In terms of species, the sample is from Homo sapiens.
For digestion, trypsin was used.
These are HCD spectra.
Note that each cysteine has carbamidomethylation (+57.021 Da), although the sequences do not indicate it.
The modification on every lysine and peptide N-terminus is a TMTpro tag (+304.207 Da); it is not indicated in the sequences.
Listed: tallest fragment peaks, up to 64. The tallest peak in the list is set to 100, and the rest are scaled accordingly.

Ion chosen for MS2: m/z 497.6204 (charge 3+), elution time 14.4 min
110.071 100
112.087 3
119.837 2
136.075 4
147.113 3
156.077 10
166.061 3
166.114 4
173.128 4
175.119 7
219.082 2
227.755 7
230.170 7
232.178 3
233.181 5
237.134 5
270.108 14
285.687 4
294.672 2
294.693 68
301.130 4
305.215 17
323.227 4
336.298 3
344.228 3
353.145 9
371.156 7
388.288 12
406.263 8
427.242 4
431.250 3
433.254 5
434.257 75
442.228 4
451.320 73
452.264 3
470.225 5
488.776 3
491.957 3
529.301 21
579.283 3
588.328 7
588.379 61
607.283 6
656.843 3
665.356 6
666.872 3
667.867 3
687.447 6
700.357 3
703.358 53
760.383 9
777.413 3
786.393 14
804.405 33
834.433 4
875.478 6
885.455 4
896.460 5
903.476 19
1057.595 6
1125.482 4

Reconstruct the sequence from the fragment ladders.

The precursor ion at m/z 497.6204 carries charge 3+, so its neutral mass is 1489.839 Da.

y ladder, read from the C-terminal end, beginning with water plus a proton (19.018):
y1 451.320: +432.302 = K(+304.21)
y2 588.379: +137.059 = H
y3 687.447: +99.068 = V
y? 1057.595: +370.148 = a gap that this step does not resolve
The last y ion falls 433.25 short of MH+, which corresponds to E with the terminal +304.21

b series, N-terminal end first, starting from the mass of a proton (1.007):
b1 434.257: +433.250 = E with the terminal +304.21
b3 588.328: +154.071 = a gap, perhaps G + P
b4 703.358: +115.030 = D
b5 804.405: +101.047 = T
b6 903.476: +99.071 = V
From the last b ion to the whole peptide (MH+ - H2O): 569.36 = a gap, perhaps H + K(+304.21)

From these steps alone: E(154.071 Da)DTVHK.

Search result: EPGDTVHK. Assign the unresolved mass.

154.071 Da is PG, whose residues add up to 154.074.
Calculated mass 1489.839 Da; observed 1489.839 Da.

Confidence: 0.99
Assigned peaks:
110.07 imm. H
237.13 VH internal
270.11 PGD internal
294.69 y2^2+
305.22 cleaved tag
344.23 y3^2+
371.16 PGDT internal
406.26 a1
434.26 b1
451.32 y1
452.26 y5^2+
470.23 PGDTV internal
529.30 y7^2+
588.33 b3
588.38 y2
607.28 PGDTVH internal
687.45 y3
703.36 b4
786.39 b5-18
804.41 b5
875.48 a6
903.48 b6
1057.60 y7